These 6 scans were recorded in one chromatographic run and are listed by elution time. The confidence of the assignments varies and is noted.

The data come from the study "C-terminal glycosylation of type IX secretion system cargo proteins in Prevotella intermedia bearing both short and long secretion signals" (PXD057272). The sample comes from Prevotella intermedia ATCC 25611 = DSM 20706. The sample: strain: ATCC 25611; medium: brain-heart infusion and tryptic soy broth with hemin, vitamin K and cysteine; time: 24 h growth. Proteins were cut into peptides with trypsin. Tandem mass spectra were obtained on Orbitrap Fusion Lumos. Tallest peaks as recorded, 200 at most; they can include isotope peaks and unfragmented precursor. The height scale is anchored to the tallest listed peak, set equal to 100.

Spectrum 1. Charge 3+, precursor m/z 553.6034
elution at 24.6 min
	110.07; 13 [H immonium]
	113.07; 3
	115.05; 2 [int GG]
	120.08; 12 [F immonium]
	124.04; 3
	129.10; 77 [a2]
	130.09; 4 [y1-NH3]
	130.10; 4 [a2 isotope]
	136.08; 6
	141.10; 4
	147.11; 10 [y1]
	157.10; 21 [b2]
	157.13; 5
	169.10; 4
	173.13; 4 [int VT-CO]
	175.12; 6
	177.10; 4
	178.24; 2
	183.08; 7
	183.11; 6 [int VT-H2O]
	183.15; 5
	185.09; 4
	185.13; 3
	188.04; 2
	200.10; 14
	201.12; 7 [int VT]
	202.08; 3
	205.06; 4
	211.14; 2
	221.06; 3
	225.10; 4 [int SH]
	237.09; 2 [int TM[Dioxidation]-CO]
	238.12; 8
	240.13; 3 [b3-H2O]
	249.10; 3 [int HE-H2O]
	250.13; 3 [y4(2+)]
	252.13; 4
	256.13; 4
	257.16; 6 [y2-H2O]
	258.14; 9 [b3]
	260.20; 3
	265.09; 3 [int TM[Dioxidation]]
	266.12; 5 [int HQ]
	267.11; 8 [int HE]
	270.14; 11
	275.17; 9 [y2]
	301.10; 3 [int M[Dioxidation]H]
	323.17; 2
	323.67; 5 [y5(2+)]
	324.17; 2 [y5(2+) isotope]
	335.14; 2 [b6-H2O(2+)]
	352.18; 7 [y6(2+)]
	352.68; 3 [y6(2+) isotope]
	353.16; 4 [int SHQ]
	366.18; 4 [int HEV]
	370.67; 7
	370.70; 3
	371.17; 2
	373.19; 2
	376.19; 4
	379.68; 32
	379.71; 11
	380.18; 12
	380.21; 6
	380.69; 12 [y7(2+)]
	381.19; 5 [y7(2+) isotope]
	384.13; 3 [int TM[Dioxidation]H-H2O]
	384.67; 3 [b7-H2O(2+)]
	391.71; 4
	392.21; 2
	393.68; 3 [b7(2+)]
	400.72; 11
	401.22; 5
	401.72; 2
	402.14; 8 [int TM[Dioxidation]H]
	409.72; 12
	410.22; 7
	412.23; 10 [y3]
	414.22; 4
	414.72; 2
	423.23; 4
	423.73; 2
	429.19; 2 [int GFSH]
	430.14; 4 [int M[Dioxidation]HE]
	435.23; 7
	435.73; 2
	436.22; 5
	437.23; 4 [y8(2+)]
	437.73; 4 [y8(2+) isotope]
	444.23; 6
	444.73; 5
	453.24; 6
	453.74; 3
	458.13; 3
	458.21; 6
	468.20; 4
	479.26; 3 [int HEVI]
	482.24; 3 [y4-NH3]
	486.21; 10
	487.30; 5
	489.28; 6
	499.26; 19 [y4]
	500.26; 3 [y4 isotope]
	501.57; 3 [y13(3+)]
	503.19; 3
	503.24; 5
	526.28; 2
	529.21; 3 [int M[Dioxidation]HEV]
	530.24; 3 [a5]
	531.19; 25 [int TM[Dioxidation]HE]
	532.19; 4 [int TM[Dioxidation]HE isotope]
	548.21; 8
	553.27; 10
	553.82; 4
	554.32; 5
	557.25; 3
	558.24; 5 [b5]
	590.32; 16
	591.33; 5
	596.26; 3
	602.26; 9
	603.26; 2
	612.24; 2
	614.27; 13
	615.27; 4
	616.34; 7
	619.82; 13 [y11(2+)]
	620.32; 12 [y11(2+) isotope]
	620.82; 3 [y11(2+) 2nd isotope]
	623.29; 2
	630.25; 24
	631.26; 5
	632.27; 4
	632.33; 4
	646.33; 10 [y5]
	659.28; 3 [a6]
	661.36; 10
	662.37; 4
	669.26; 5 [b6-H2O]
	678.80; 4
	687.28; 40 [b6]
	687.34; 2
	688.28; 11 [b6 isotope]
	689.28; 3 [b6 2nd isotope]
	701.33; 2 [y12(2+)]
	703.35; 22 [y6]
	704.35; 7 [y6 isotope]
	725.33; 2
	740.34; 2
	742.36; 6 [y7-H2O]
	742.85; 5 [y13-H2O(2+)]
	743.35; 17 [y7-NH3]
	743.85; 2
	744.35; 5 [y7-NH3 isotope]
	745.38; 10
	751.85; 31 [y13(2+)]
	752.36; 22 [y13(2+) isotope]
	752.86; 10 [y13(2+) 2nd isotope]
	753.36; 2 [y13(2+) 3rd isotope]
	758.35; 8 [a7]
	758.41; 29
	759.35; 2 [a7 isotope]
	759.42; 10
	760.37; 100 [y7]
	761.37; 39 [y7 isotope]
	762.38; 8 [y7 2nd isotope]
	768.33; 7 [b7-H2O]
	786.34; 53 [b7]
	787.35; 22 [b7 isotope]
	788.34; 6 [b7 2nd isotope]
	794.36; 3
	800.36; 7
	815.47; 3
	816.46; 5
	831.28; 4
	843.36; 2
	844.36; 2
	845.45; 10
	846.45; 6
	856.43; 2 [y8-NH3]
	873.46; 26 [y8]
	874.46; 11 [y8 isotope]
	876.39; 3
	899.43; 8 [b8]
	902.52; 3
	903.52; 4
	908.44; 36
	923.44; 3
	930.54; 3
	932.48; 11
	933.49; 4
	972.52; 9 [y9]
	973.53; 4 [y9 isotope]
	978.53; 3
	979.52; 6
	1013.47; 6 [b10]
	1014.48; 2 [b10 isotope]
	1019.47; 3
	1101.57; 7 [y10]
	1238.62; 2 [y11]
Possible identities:
1. GVTM[Dioxidation]HEVIGGFSHQK (85%)
Modifications: dioxidation on M4 | Chemical formula: C71H111N21O23S | Neutral mass: 1657.788 Da

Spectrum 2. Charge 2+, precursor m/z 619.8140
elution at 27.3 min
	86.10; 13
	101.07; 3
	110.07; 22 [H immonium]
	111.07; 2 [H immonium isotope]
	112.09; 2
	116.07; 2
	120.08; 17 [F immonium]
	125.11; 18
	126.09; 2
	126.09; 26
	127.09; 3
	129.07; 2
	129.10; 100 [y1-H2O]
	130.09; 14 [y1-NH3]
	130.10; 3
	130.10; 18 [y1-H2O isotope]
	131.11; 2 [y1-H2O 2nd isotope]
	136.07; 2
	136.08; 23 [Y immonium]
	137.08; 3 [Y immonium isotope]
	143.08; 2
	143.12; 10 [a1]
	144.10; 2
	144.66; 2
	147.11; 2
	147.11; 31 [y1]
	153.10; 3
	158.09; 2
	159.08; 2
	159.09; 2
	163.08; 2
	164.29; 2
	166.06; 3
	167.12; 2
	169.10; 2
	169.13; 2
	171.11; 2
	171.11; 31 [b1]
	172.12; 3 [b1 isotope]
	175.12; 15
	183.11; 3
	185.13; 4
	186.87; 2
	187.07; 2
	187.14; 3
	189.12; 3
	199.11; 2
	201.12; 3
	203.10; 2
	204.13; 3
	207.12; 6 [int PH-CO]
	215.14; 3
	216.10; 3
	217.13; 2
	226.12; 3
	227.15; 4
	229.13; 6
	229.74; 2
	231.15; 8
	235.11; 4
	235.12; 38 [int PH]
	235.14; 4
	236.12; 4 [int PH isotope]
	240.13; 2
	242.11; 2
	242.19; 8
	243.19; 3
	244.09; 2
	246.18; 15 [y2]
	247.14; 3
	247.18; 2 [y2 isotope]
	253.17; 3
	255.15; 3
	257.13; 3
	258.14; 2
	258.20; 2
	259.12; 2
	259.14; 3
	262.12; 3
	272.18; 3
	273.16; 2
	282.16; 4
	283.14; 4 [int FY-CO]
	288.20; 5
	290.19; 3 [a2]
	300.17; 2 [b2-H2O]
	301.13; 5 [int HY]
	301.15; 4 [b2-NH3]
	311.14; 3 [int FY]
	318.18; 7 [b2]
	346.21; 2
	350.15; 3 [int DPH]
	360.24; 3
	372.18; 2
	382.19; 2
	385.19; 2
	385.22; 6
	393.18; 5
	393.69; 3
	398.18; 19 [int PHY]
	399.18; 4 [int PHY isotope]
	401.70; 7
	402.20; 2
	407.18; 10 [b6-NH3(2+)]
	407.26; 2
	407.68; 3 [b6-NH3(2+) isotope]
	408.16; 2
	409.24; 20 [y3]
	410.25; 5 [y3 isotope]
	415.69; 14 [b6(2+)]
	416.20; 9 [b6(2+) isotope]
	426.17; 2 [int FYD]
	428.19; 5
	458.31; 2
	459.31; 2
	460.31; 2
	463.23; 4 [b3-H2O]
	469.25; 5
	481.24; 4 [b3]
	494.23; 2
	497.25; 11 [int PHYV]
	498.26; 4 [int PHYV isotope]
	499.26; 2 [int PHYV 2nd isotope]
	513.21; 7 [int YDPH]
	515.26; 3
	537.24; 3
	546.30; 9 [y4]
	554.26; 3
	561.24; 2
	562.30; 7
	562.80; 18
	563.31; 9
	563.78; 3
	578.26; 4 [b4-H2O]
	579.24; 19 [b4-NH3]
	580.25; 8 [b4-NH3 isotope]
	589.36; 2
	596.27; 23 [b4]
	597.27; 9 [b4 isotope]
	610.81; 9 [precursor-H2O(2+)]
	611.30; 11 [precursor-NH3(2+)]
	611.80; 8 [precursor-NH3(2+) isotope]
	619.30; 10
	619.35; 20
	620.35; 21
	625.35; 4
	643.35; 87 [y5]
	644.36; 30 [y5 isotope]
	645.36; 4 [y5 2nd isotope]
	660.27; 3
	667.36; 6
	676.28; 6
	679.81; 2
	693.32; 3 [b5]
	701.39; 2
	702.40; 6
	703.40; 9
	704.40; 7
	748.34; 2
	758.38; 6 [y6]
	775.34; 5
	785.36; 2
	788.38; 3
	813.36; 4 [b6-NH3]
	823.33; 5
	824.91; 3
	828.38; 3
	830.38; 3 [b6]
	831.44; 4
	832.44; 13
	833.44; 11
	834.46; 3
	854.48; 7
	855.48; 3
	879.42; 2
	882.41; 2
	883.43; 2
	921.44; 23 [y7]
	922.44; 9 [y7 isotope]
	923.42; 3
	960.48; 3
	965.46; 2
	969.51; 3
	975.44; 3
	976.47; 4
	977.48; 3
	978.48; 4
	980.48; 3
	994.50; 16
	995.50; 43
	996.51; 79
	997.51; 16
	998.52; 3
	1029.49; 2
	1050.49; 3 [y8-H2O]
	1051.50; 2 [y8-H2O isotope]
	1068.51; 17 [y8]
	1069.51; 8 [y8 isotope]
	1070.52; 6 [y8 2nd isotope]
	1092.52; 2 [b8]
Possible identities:
1. [Acetyl]-KFYDPHYVK (90%)
Modifications: acetylation on the N-terminus | Chemical formula: C61H83N13O15 | Neutral mass: 1237.613 Da

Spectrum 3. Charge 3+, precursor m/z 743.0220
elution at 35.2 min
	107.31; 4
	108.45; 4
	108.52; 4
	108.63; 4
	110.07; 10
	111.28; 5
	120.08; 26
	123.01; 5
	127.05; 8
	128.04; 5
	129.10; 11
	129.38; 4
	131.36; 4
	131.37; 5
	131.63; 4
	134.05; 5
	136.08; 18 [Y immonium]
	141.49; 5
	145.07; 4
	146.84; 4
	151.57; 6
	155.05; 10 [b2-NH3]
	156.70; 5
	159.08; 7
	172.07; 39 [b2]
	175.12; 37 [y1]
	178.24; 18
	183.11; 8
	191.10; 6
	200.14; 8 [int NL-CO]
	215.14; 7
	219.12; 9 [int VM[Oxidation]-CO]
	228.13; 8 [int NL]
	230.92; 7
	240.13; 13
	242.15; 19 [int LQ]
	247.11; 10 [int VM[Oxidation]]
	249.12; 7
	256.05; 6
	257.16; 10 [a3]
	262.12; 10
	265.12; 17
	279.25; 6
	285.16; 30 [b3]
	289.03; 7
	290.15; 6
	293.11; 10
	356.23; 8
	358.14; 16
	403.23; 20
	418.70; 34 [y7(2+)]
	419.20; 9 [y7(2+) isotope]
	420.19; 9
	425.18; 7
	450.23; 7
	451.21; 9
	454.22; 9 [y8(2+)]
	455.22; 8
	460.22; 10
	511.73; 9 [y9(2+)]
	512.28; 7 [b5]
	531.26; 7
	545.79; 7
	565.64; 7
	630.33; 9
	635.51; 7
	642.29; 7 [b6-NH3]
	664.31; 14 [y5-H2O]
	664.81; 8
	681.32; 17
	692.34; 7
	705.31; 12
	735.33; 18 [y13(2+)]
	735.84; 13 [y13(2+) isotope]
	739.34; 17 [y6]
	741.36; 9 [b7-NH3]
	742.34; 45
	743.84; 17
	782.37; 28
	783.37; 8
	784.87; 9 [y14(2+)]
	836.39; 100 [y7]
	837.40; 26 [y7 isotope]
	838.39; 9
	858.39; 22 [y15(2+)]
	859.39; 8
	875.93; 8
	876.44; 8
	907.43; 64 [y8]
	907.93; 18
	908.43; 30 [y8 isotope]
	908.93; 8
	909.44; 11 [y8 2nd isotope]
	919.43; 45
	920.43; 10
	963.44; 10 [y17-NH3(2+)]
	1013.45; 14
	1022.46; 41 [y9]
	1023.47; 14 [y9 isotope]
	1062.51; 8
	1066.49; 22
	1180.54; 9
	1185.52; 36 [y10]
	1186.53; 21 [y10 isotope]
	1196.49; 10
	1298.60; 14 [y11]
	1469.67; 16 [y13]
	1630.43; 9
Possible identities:
1. GNLQVM[Oxidation]VGNLYDAPGM[Dioxidation]ESKR (85%)
Modifications: oxidation on M6 and dioxidation on M16 | Chemical formula: C92H151N27O33S2 | Neutral mass: 2226.044 Da

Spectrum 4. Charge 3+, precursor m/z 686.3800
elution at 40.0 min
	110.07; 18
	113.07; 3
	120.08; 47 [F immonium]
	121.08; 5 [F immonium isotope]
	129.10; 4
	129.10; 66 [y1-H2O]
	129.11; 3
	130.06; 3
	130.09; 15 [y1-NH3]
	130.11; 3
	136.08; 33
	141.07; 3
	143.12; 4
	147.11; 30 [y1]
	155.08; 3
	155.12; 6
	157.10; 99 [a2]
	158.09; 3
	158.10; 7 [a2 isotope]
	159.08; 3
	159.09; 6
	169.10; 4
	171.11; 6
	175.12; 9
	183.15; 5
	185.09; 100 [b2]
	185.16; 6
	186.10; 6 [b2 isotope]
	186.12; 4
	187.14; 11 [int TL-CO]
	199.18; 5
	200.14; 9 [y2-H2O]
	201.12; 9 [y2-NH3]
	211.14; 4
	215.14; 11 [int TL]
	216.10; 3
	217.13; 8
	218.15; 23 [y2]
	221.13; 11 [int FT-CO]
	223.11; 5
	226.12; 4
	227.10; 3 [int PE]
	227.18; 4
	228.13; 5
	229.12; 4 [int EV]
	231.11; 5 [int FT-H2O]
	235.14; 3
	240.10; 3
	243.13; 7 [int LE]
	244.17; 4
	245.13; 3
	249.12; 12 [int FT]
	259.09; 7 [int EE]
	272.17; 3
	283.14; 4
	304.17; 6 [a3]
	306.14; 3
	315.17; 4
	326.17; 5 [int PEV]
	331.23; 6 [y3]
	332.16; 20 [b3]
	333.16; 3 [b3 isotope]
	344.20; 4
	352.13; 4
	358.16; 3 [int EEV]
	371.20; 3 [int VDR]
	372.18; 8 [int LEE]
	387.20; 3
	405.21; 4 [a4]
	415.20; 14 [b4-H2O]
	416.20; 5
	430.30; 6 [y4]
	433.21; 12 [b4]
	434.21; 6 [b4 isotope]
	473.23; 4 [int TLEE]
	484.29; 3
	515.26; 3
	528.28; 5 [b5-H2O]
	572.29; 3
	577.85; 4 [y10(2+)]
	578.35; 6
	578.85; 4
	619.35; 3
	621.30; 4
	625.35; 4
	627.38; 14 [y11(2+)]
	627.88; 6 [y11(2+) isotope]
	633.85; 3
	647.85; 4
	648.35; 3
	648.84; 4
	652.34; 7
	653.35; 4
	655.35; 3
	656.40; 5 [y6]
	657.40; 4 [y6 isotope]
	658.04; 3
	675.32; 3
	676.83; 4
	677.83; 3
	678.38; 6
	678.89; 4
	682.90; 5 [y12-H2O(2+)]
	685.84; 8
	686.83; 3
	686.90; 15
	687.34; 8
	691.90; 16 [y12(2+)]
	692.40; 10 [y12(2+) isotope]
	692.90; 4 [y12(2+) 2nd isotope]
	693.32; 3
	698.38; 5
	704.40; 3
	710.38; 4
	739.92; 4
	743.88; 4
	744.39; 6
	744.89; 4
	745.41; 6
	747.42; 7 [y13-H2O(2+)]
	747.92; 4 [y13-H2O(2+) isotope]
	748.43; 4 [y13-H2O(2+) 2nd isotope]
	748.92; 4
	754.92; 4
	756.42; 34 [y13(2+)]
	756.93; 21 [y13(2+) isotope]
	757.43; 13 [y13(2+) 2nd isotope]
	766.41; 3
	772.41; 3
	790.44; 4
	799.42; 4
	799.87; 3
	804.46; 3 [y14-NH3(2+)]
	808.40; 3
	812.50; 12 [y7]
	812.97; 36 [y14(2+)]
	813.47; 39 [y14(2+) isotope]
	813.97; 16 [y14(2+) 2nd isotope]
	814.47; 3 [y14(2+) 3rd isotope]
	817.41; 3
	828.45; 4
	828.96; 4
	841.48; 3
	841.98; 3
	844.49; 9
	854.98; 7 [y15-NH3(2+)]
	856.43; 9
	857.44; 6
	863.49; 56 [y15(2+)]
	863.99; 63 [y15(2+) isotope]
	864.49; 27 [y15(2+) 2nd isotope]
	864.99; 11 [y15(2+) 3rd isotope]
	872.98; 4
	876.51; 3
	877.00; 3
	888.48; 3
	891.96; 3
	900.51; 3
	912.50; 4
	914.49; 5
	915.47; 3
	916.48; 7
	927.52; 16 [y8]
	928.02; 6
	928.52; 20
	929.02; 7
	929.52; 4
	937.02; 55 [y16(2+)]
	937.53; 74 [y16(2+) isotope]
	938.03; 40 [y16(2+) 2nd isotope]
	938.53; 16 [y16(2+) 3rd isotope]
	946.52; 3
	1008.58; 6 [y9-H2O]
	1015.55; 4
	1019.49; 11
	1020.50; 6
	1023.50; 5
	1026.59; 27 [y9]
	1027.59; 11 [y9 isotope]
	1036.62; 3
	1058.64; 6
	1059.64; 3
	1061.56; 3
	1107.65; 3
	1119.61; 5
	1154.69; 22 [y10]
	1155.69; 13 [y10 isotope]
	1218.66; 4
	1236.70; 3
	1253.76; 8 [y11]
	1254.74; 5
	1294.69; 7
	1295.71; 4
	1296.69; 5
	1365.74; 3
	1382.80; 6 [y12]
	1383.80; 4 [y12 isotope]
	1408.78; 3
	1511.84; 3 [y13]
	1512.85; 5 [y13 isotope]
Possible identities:
1. [Delta:H(2)C(2)]-SAFTLEEVKVDRPEVIAK (80%)
Neutral mass: 2056.118 Da

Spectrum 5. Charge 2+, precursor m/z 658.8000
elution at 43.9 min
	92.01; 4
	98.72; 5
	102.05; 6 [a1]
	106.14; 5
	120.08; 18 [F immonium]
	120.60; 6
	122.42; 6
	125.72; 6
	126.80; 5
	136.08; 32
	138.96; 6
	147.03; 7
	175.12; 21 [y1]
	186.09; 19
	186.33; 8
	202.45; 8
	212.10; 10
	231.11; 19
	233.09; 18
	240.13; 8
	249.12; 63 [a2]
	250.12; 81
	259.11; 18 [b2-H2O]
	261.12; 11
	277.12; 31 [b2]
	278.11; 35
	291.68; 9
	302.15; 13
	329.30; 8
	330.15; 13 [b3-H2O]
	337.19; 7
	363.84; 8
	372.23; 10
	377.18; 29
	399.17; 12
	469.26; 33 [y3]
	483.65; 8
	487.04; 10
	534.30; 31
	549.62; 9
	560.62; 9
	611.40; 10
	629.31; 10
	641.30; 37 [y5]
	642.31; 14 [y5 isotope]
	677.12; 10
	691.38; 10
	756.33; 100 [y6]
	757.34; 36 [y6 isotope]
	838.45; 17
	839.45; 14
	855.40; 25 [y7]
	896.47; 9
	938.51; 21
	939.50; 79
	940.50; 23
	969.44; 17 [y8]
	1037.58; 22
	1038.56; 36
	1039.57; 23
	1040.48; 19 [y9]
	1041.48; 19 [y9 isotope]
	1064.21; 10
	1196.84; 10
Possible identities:
1. EFANVN[Deamidated]GDFFR (99%)
Modifications: deamidation on N6 | Chemical formula: C60H81N15O19 | Neutral mass: 1315.585 Da

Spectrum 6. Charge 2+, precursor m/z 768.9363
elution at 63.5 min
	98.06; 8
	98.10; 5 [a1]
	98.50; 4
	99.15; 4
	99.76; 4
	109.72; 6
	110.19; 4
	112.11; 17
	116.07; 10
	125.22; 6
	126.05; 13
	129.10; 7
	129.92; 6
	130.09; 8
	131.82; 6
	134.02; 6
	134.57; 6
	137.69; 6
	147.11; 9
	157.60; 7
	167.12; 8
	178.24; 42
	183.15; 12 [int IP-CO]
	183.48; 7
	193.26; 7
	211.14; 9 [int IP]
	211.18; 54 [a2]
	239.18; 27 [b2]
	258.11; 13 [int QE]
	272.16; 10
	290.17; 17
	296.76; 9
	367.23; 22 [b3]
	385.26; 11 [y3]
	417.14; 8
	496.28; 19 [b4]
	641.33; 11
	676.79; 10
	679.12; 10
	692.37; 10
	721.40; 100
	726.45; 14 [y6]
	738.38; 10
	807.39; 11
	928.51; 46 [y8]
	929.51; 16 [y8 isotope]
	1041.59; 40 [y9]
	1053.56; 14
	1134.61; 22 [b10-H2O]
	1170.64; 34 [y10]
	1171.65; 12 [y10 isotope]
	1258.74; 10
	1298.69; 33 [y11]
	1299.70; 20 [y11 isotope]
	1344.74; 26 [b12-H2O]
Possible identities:
1. [Delta:H(2)C(2)]-VLQEISDVLEIPR (85%)
Modifications: an acetaldehyde adduct on the N-terminus | Neutral mass: 1535.858 Da